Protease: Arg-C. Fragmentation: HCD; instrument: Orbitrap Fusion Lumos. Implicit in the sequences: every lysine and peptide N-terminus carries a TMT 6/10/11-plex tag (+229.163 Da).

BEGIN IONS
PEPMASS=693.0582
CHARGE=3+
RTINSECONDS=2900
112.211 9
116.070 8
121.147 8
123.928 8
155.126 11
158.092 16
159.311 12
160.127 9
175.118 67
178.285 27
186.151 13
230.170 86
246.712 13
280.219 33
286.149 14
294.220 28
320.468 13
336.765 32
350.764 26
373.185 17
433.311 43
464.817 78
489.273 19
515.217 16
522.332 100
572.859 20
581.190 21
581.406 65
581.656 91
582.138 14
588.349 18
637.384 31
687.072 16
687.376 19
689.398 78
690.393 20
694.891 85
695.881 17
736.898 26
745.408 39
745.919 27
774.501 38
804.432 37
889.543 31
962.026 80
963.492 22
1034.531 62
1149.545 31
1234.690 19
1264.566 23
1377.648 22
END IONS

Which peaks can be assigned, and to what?
175.118  y1 +R
489.273  y4 +VSQ
588.349  y5 +V
689.398  y6 +T
804.432  y7 +D
1034.531  y9 +TE
1149.545  y10 +D
1264.566  y11 +D
1377.648  y12 +L
294.220  b1^2 +K
350.764  b2^2 +I
464.817  b4^2 +LD
522.332  b5^2 +D
572.859  b6^2 +T
637.384  b7^2 +E
694.891  b8^2 +D
745.408  b9^2 +T
158.092  y1-NH3
286.149  y2-NH3
373.185  y3-NH3
736.898  b9-NH3^2
687.376  prec-NH3^3
230.170  tag ion

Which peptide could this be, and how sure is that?
1. KILDDTEDTVVSQR: 0.99

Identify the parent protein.
RNA-binding protein 34 (RBM34, P42696, Homo sapiens), residues 156 to 169.

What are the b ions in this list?
b1, b2, b4, b5, b6, b7, b8 and b9.

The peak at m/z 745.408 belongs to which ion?
m/z 745.408 is due to b9^2, that is, the first 9 residues (KILDDTEDT), charge 2+.

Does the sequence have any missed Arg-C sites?
No site was missed.